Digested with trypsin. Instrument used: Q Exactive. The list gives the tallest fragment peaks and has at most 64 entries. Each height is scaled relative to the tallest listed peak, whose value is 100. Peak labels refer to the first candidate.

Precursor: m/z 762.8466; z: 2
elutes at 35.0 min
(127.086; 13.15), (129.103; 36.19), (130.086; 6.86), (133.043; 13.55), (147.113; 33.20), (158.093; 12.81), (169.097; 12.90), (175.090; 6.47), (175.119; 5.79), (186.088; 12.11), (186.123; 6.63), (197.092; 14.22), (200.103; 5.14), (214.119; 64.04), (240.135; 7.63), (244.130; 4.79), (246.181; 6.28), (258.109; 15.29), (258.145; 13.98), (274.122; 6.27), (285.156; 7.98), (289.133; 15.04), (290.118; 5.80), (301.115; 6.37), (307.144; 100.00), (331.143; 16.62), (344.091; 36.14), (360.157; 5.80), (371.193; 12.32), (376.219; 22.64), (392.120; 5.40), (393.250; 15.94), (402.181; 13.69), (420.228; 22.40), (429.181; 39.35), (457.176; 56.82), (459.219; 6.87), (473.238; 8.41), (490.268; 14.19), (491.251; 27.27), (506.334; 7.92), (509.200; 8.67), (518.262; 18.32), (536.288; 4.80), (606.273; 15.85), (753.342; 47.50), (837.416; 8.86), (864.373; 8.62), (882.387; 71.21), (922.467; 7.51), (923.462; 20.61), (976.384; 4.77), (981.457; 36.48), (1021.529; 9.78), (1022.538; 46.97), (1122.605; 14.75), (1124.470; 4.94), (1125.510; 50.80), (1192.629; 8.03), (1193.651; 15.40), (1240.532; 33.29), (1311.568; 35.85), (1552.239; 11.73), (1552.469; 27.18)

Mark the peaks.
ion	m/z
y1	147.113
y3	376.219
y4	491.251
y5	606.273
y6	753.342
y7	882.387
y8	981.457
y10	1125.510
y11	1240.532
y12	1311.568
b2	214.119
b3	285.156
y1-H2O	129.103
y1-NH3	130.086
y2-NH3	258.145
y4-H2O	473.238
y7-H2O	864.373
b2-NH3	197.092
a2	186.123
internal NA-CO	158.093
internal NA	186.088
internal GSV	244.130
internal NAD	301.115

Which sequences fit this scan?
- VNADGSVEFDDTQK (near certain)
Apparently also in the isolation window: AMQAVVSGDKWTTK (2+, m/z 761.39): b3 331.143, b4 402.181, y8 922.467, y9 1021.529